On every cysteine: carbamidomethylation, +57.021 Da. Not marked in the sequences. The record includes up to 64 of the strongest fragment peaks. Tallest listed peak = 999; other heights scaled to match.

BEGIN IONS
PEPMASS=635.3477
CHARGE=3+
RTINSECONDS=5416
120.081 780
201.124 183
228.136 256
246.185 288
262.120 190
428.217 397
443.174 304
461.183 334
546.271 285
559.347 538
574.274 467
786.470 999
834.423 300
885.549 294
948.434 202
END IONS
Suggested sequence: ISGMGGAIFNAVNIAEIVK - 0.90
Mods: none | Precursor mass error: -1.3 ppm | Share of listed intensity explained: 86% | Backbone bonds with an ion: 7 of 18 | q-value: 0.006 | Measured neutral mass: 1903.021 Da
Peak labels:
F immonium	120.081
b2	201.124
int NI	228.136
y2	246.185
int FN	262.120
int NIAE	428.217
a7	546.271
y5	559.347
b7	574.274
y7	786.470
b9	834.423
y8	885.549

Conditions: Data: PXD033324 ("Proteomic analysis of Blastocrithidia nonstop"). Sample details: organism: Blastocrithidia nonstop; strain: p57; material: cells; extract: tryptic peptides (FASP). Digestion enzyme: trypsin. These are HCD spectra acquired on LTQ Orbitrap Elite.